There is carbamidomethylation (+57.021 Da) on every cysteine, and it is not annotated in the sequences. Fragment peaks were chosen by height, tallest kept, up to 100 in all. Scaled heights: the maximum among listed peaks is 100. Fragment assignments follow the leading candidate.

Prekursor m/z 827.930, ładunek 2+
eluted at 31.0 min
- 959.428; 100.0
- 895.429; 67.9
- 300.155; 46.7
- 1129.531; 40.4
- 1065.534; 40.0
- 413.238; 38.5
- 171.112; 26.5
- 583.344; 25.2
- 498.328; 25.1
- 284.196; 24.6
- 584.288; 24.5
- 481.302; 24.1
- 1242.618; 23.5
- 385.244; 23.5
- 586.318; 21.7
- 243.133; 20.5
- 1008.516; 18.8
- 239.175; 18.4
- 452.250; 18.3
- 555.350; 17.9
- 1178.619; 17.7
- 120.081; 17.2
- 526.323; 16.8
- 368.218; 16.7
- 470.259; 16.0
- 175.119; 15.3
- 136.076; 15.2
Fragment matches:
175.119: y1
584.288: y4
959.428: y7
1129.531: y9
1242.618: y10
171.112: b2
284.196: b3
413.238: b4
526.323: b5
583.344: b6
895.429: y7-64
1008.516: y8-64
1065.534: y9-64
1178.619: y10-64
385.244: a4
498.328: a5
555.350: a6
243.133: LE internal
300.155: GLE internal
136.076: imm Y
Top candidate: IGLELGLPYDM[+15.9949]VYR 0.50; or LGLELGLPYDM[+15.9949]VYR 0.50
These differ only by I and L, which have the same mass.
Observed mass: 1653.845 Da

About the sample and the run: Experimental condition: material: biological traces on historical clothing; extract: SDS-PAGE single band, trypsin digest. The peptides come from proteins digested with trypsin. The spectra were recorded on Orbitrap Astral.